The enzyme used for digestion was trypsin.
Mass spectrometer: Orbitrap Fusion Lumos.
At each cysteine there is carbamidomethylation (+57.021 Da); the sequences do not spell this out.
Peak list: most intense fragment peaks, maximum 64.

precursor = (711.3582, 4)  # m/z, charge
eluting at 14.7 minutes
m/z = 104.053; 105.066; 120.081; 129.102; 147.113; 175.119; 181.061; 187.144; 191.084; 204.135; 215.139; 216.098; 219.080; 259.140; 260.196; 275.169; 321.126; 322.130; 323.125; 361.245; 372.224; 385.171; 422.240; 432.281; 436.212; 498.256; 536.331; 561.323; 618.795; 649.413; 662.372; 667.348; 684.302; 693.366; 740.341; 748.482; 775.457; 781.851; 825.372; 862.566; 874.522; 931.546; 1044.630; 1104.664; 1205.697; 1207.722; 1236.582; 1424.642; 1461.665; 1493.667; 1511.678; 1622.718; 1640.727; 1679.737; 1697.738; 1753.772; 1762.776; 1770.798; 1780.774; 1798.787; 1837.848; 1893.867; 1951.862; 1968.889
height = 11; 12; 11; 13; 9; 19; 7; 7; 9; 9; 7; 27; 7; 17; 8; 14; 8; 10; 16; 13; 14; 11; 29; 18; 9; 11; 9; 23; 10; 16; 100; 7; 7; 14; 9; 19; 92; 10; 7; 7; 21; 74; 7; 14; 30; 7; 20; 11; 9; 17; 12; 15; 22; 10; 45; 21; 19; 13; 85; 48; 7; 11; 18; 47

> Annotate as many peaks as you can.
147.11	y1
260.20	y2
361.25	y3
432.28	y4
561.32	y5
662.37	y6
775.46	y7
874.52	y8
931.55	y9
1044.63	y10
219.08	b2
1236.58	b11
618.80	b11^2
1424.64	b13
1511.68	b14
1640.73	b15
1697.74	b16
1798.79	b17
1968.89	b19
129.10	y1-H2O
1493.67	b14-H2O
1622.72	b15-H2O
1679.74	b16-H2O
1780.77	b17-H2O
1893.87	b18-H2O
191.08	a2
1770.80	a17
187.14	int(TL-CO)
215.14	int(TL)
104.05	immonium M
120.08	immonium F

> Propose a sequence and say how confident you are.
MSTGPDIHHFIMGSEGTLGVITEATIK, probability 99%